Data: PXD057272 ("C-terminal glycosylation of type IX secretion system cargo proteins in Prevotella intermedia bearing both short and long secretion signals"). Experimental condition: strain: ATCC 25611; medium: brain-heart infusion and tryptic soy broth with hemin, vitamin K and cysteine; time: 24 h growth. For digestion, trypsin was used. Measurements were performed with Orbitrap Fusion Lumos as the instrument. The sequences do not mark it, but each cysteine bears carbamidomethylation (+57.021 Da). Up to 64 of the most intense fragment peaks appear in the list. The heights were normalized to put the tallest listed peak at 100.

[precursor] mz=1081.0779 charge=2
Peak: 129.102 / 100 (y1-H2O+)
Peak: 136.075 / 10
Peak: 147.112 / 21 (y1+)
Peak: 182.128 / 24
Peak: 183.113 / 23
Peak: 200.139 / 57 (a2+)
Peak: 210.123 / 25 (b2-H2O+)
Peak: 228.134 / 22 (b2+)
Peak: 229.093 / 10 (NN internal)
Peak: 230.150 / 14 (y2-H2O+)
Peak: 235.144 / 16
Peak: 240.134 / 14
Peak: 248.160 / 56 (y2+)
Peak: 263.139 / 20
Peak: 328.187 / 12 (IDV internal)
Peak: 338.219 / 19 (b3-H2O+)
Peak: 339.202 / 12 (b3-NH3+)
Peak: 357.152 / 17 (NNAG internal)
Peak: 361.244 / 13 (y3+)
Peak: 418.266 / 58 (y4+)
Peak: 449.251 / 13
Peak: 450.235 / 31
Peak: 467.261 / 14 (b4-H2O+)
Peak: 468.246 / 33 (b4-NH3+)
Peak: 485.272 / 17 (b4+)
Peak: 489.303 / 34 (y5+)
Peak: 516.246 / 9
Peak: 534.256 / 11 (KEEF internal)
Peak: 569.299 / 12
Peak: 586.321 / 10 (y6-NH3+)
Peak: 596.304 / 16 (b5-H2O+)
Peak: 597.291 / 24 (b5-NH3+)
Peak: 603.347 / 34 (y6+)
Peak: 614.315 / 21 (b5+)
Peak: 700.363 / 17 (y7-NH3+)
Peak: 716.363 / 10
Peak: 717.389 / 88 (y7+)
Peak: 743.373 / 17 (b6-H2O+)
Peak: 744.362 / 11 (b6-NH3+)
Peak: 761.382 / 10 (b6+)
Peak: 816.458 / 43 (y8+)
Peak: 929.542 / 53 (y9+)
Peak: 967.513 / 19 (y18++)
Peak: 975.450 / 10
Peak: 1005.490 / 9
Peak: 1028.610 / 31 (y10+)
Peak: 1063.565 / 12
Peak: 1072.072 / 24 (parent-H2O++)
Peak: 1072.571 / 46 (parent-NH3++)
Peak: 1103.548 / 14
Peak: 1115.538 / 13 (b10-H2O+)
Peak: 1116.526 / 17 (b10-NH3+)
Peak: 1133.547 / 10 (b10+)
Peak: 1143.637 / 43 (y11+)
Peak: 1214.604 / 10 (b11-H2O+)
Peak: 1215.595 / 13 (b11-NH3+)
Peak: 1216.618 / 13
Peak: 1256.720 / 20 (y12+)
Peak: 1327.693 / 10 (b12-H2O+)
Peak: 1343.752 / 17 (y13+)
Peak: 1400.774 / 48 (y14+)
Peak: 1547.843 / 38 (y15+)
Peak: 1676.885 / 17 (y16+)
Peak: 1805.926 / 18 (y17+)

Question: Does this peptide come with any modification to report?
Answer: Modifications to report: none.

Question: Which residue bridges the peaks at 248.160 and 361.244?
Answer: Delta = 113.084; match: leucine or isoleucine (L/I) (residue mass 113.084).

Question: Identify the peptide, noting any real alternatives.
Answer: QVKEEFGSIDVLVNNAGITK
Confidence: 0.99

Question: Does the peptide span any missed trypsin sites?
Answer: 1, namely after K3.